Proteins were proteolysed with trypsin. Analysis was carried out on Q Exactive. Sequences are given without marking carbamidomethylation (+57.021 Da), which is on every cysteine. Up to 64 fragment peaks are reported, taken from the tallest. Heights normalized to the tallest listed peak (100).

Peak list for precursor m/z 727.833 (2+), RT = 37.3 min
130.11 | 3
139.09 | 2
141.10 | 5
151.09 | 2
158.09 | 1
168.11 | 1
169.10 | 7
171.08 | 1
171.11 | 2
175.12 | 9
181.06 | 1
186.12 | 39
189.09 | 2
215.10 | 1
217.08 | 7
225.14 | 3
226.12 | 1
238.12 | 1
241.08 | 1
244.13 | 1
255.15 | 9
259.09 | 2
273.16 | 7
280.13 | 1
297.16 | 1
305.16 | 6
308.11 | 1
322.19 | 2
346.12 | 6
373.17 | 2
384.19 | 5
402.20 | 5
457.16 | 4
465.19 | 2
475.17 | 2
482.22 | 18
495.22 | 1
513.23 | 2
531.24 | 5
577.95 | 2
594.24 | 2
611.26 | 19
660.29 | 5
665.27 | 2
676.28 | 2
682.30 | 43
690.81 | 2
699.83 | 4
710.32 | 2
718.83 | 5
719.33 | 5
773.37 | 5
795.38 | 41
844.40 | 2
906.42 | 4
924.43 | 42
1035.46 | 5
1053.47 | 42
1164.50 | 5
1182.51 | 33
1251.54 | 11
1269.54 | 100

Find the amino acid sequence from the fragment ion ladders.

For precursor m/z 727.833 and charge 2+: neutral mass 1453.651 Da.

y series read C-terminus first; origin at water plus a proton (19.018):
y1 175.12: +156.10 = R
y2 322.19: +147.07 = F
y3 482.22: +160.03 = C(+57.02)
y4 611.26: +129.04 = E
y5 682.30: +71.04 = A
y6 795.38: +113.08 = L/I
y7 924.43: +129.05 = E
y8 1053.47: +129.04 = E
y9 1182.51: +129.04 = E
y10 1269.54: +87.03 = S
Subtract the last y ion from the whole peptide (MH+): 185.12 = a gap (could be G + K, in either order)

b series (read from the N-terminus; start 1.007, a proton):
b2 186.12: +185.11 = a gap (could be G + K, in either order)
b3 273.16: +87.04 = S
b4 402.20: +129.04 = E
b5 531.24: +129.04 = E
b6 660.29: +129.05 = E
b7 773.37: +113.08 = L/I
b8 844.40: +71.03 = A

The steps fix <185.11>SEEELAECFR, where a mass stands for residues that they leave open. L = Leu or Ile.

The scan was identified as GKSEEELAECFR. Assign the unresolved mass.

185.11 Da is GK, whose residues add up to 185.116.
The whole peptide comes to 1453.651 Da, against 1453.651 measured.

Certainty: 0.99
Peaks accounted for: 175.12 = y1 | 322.19 = y2 | 482.22 = y3 | 611.26 = y4 | 682.30 = y5 | 795.38 = y6 | 924.43 = y7 | 1053.47 = y8 | 1182.51 = y9 | 1269.54 = y10 | 186.12 = b2 | 273.16 = b3 | 402.20 = b4 | 531.24 = b5 | 660.29 = b6 | 773.37 = b7 | 844.40 = b8 | 158.09 = y1-NH3 | 305.16 = y2-NH3 | 465.19 = y3-NH3 | 594.24 = y4-NH3 | 665.27 = y5-NH3 | 906.42 = y7-H2O | 1035.46 = y8-H2O | 1164.50 = y9-H2O | 1251.54 = y10-H2O | 690.81 = y11-NH3++ | 168.11 = b2-H2O | 169.10 = b2-NH3 | 255.15 = b3-H2O | 384.19 = b4-H2O | 513.23 = b5-H2O | 718.83 = p-H2O++ | 189.09 = int. SE-CO | 217.08 = int. SE | 241.08 = int. EE-H2O | 259.09 = int. EE | 308.11 = int. CF | 346.12 = int. SEE | 475.17 = int. SEEE | 719.33 = p-H2O++ 13C